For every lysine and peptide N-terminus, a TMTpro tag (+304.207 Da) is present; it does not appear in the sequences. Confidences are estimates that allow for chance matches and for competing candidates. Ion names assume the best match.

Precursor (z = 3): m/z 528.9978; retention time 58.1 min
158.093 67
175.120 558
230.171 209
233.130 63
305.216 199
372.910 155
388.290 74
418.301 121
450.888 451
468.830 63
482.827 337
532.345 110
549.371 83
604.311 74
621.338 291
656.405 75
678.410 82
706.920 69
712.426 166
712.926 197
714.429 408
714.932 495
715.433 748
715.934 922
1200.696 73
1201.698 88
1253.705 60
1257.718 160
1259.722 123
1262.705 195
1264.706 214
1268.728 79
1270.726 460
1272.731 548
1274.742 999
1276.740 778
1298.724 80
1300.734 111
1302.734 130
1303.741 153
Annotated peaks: y_1 175.120 | b_3++ 482.827 | y_5 621.338 | whole tag 305.216 | b_1 418.301 | b_2 532.345 | b_6++ 656.405 | y_5-NH3 604.311 | y_1-NH3 158.093
First choice: LNKPYSVR
Conf.: secure, 99%
Other contenders: none
PTMs: only the fixed ones
Bonds covered: 5 of 7
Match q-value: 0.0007
Source protein: Protein HID1 (Hid1, Q8R1F6)
Organism: Mus musculus
Order taken from the database: P4-S6

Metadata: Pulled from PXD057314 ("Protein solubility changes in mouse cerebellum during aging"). Organism of origin: Mus musculus. Sample conditions: run type: fraction series; material: cerebellum; fraction: 30. Cleavage enzyme: trypsin. The measurements used Orbitrap Exploris 480 as the mass spectrometer and HCD for fragmentation.